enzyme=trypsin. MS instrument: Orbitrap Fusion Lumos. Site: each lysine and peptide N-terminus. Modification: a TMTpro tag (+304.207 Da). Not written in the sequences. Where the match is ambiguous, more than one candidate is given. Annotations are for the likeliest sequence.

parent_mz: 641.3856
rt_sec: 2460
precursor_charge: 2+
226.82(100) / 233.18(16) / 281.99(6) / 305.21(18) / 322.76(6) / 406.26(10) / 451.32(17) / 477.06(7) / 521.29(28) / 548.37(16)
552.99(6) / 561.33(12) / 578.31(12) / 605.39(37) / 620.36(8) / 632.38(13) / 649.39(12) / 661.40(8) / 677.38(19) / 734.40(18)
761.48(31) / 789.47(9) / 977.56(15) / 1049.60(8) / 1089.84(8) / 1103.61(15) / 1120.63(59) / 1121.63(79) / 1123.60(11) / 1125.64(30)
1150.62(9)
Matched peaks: 451.32: y1 +K; 548.37: y2 +P; 605.39: y3 +G; 761.48: y5 +GV; 406.26: b1 +T; 521.29: b2 +N(+0.98); 578.31: b3 +G; 677.38: b4 +V; 734.40: b5 +G; 649.39: a4; 632.38: parent-H2O++; 305.21: whole tag
Match: TN(+0.98)GVGPK [high]
Modified residues: deamidation on N2 | Calculated monoisotopic mass: 1280.7585 Da | Explained intensity: 36% | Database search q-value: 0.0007 | Neutral mass: 1280.757 Da | Residues whose order the peaks leave open: none